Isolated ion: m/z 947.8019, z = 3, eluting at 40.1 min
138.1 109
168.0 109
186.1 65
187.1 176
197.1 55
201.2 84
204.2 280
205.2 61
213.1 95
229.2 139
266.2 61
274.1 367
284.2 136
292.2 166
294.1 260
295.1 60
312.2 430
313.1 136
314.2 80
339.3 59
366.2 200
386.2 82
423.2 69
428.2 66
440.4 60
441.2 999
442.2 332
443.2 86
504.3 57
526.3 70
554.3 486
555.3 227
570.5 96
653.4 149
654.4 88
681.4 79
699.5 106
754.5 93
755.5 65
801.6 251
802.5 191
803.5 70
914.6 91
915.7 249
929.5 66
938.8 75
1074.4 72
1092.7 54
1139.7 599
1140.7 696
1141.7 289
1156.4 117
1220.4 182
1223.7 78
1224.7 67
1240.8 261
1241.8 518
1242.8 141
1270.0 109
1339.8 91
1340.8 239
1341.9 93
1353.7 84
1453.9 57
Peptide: TFHLSLPDVELTSPVSSHAEYQVVEG (favoured, 80%)
Fragment ions:
138.1 109 ?
168.0 109 ?
186.1 65 ?
187.1 176 y2-H2O
197.1 55 ?
201.2 84 ?
204.2 280 ?
205.2 61 ?
213.1 95 ?
229.2 139 ?
266.2 61 ?
274.1 367 ?
284.2 136 ?
292.2 166 ?
294.1 260 b5(2+)
295.1 60 ?
312.2 430 ?
313.1 136 ?
314.2 80 ?
339.3 59 ?
366.2 200 ?
386.2 82 b3
423.2 69 ?
428.2 66 ?
440.4 60 ?
441.2 999 ?
442.2 332 ?
443.2 86 ?
504.3 57 ?
526.3 70 ?
554.3 486 ?
555.3 227 ?
570.5 96 b10(2+)
653.4 149 ?
654.4 88 ?
681.4 79 b6-H2O
699.5 106 b6
754.5 93 ?
755.5 65 ?
801.6 251 ?
802.5 191 ?
803.5 70 ?
914.6 91 ?
915.7 249 ?
929.5 66 ?
938.8 75 ?
1074.4 72 b20(2+)
1092.7 54 ?
1139.7 599 b10
1140.7 696 ?
1141.7 289 ?
1156.4 117 b21(2+)
1220.4 182 b22(2+) or y23-NH3(2+)
1223.7 78 ?
1224.7 67 ?
1240.8 261 ?
1241.8 518 ?
1242.8 141 ?
1270.0 109 b23(2+)
1339.8 91 ?
1340.8 239 ?
1341.9 93 ?
1353.7 84 b12
1453.9 57 ?

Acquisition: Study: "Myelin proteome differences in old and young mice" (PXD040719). Taxon: Mus musculus. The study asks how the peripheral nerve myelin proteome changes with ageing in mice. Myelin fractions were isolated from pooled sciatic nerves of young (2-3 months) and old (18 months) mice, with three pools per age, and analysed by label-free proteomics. Conditions of this sample: strain: C57BL/6J; material: sciatic nerve myelin fraction (pooled nerves); extract: myelin isolated by sucrose gradient ultracentrifugation. Enzymatic digestion was performed using trypsin. Recorded with HCD fragmentation (instrument: Orbitrap Fusion Lumos). Expect fragment mass errors of up to 0.5 m/z.